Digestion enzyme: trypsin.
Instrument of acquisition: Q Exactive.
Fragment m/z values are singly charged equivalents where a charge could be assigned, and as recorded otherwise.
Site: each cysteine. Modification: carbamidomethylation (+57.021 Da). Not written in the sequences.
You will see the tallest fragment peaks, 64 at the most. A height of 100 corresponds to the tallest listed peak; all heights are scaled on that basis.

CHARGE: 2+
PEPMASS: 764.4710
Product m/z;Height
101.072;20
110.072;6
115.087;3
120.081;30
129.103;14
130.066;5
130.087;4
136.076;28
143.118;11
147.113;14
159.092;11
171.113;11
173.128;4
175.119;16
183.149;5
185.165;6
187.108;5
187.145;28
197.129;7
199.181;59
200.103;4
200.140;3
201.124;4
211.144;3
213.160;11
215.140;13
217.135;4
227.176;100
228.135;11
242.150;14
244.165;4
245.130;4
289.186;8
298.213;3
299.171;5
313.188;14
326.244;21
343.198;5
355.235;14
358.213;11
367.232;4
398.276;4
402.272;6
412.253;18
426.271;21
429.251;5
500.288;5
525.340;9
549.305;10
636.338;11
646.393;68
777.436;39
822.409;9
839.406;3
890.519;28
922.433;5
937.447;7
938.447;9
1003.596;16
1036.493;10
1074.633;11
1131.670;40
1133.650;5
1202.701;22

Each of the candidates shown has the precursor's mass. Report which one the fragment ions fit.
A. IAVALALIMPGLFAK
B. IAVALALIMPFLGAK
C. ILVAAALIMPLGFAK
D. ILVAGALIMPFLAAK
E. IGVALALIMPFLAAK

D fits best. Ion matches (b and y): 2 for A, 2 for B, 5 for C, 13 for D and 10 for E.

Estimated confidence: very strong
Marked peaks: 120.081 imm. F, 129.103 y(1)-H2O, 130.087 y(1)-NH3, 143.118 VA-CO internal, 147.113 y(1), 171.113 VA internal, 185.165 LV-CO internal, 199.181 a(2), 200.103 AGA internal, 200.140 y(2)-H2O, 201.124 y(2)-NH3, 213.160 LV internal, 227.176 b(2), 228.135 VAG internal, 242.150 GAL internal, 245.130 IM internal, 289.186 y(3), 298.213 ALI internal, 299.171 VAGA internal, 313.188 AGAL internal, 326.244 b(3), 355.235 GALI internal, 358.213 LIM internal, 402.272 y(4), 429.251 ALIM internal, 500.288 PFLAA internal, 525.340 b(6), 646.393 y(6), 777.436 y(7), 890.519 y(8), 1003.596 y(9), 1074.633 y(10), 1131.670 y(11), 1202.701 y(12)